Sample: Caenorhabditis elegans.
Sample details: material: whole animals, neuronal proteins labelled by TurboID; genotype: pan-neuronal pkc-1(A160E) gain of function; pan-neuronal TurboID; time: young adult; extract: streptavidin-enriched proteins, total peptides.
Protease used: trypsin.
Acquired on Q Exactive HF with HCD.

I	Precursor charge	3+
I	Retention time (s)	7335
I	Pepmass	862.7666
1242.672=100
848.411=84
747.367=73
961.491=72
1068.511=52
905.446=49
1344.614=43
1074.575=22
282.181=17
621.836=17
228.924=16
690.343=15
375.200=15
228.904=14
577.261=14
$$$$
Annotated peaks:
282.181 → internal PAI
375.200 → y3
577.261 → y5
621.836 → y12++
690.343 → y6
747.367 → y7
848.411 → y8
905.446 → b10
961.491 → y9
1068.511 → b11
1074.575 → y10
1242.672 → y12
1344.614 → b13
What it could be: {"VHPTGVEGGAYFEPAIITGLSDEAR": 0.90}
PTMs: none
Theoretical neutral mass: 2585.2762 Da
Error: +0.7 ppm
Matched intensity: 95%
Bonds covered: 10 of 24
Protein match: Aldehyde dehydrogenase domain-containing protein (alh-12, Q7Z1Q3)
Organism: Caenorhabditis elegans
Precursor neutral mass: 2585.278 Da
Stretches of unproven order: V1-A10, F12-E13, P14-A15, S21-D22, E23-R25